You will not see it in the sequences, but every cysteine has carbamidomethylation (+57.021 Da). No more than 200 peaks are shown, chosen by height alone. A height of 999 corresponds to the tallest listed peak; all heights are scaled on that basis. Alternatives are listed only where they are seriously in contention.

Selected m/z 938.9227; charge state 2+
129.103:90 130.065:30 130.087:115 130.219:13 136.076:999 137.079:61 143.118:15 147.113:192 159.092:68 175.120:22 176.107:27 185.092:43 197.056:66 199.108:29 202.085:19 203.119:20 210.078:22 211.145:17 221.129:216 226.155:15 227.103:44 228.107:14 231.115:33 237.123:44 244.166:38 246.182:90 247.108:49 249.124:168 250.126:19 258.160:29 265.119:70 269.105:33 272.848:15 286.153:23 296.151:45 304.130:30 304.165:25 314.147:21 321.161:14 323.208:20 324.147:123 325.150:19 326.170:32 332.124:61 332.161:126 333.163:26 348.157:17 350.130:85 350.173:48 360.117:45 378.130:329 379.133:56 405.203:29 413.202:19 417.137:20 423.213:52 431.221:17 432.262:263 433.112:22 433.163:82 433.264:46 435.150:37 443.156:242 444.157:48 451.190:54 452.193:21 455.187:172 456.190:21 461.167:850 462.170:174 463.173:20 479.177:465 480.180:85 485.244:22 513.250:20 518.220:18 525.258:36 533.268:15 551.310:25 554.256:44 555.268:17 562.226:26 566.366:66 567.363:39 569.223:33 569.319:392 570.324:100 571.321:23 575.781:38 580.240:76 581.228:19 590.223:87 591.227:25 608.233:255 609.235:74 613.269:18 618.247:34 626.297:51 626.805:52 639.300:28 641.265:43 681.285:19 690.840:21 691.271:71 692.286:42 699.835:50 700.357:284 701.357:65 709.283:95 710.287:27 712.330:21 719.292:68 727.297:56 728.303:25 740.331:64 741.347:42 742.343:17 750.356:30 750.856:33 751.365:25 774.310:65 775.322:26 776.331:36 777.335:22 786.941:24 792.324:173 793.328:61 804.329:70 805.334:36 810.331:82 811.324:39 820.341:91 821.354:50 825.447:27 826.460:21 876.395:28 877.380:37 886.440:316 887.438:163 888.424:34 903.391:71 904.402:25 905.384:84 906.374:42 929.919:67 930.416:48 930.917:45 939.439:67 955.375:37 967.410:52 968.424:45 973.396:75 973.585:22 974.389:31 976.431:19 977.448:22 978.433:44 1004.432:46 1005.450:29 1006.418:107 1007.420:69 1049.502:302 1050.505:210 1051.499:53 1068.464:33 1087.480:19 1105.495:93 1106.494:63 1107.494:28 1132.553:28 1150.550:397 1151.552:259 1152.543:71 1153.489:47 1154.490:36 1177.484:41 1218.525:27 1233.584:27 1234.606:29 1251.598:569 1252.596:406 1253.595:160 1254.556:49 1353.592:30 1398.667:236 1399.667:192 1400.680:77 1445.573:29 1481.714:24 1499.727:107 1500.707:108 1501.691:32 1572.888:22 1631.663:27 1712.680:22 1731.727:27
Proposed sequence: not identified
Measured neutral mass: 1875.831 Da

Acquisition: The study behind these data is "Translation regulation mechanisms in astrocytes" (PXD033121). Taxonomy: Mus musculus. Protease used: trypsin. The instrument in this experiment was Q Exactive HF; ions were fragmented by HCD.